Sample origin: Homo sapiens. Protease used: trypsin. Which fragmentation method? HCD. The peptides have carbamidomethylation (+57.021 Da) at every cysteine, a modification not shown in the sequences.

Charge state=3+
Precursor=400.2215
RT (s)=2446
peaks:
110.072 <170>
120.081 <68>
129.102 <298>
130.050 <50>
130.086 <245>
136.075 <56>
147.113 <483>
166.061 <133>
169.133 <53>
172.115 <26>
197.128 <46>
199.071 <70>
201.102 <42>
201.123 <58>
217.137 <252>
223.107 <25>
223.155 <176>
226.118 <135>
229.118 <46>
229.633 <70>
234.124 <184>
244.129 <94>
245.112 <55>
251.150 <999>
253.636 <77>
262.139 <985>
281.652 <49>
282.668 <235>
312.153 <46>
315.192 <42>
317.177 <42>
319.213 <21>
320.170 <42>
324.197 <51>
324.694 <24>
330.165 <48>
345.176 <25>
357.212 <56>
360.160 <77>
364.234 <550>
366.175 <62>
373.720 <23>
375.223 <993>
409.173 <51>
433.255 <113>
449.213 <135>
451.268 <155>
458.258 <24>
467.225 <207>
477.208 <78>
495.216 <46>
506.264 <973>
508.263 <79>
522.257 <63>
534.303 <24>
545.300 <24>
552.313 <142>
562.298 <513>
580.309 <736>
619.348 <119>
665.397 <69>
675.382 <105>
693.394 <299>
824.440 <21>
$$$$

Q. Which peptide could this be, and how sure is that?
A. IHISELMLDK
Chance of being right: 0.99
Alternatives: none

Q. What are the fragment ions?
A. y_1 = 147.113 | y_2 = 262.139 | y_3 = 375.223 | y_4 = 506.264 | y_4++ = 253.636 | y_5 = 619.348 | b_2 = 251.150 | b_3 = 364.234 | b_4 = 451.268 | b_5 = 580.309 | b_6 = 693.394 | b_7 = 824.440 | y_1-H2O = 129.102 | y_1-NH3 = 130.086 | y_2-H2O = 244.129 | y_2-NH3 = 245.112 | y_3-H2O = 357.212 | b_4-H2O = 433.255 | b_5-H2O = 562.298 | b_5-H2O++ = 281.652 | b_6-H2O = 675.382 | a_2 = 223.155 | a_5 = 552.313 | a_6 = 665.397 | IS internal = 201.123 | LD internal = 229.118 | ISE-H2O internal = 312.153 | ISE internal = 330.165 | MLD internal = 360.160 | HISE internal = 467.225 | immonium H = 110.072

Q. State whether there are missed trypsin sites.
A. No missed sites.